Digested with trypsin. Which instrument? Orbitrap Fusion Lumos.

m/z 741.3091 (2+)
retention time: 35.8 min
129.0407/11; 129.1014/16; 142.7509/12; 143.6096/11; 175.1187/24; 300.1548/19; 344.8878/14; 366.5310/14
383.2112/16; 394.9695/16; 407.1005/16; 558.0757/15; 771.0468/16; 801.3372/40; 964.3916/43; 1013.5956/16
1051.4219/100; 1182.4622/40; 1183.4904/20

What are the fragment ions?
- 175.1187: y_1
- 383.2112: y_3
- 964.3916: y_7
- 1051.4219: y_8
- 1182.4622: y_9
- 300.1548: b_3

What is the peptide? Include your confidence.
* ADLMSYC(+57.02)EEHAR (99%)

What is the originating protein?
Guanine nucleotide-binding protein G(I)/G(S)/G(O) subunit gamma-12 (GNG12, Q9UBI6), residues 37 to 48.

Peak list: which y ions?
y1, y3, y7, y8 and y9.